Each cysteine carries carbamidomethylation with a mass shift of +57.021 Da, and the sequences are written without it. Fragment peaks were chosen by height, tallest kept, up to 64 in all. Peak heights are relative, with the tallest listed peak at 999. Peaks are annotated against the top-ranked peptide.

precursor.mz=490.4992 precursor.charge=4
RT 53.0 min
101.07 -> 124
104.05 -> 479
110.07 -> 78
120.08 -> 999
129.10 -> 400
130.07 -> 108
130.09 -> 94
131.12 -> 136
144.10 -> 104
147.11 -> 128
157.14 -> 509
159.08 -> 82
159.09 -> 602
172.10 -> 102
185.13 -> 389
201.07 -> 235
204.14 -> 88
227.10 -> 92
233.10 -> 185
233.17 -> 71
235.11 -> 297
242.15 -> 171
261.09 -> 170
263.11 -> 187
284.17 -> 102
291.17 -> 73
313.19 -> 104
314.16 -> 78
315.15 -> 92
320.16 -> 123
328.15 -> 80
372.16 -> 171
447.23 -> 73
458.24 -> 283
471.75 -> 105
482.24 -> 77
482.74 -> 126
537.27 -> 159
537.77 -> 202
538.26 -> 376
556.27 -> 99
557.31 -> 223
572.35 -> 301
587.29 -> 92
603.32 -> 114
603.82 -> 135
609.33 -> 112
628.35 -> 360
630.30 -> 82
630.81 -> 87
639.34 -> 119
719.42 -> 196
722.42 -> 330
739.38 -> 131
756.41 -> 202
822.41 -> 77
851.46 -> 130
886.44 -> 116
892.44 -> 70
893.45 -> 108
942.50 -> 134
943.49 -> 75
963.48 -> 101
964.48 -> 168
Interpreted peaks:
mz,ion
101.07,imm(Q)
104.05,imm(M)
110.07,imm(H)
129.10,y1-H2O
130.09,y1-NH3
147.11,y1
159.09,imm(W)
235.11,b4-NH3²⁺
284.17,y2
458.24,y4
471.75,y8²⁺
537.27,y9²⁺
537.77,y9²⁺ iso1
556.27,PETLD internal
557.31,y5
587.29,b5
628.35,y6
630.30,y11²⁺
630.81,y11²⁺ iso1
739.38,y7-NH3
756.41,y7
886.44,b8
942.50,y8
Matches:
1. MKPETLDAMWQAVSSHK (confidence 99%)
Mods: none | Theoretical neutral mass: 1957.9390 Da | Precursor error: +14.6 ppm | Protein: M3 family oligoendopeptidase (RAK27_06750, A0AAW9JS55) | Location: 262-278 | Protein's organism: Carnobacterium maltaromaticum | Residues the ladder does not order: M1-T5, D7-A8

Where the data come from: Sample details: material: bacterial cells; medium: meat simulation medium; time: exponential growth phase. The protein sample was treated with trypsin for digestion. Spectra were recorded on Q Exactive HF-X using HCD fragmentation.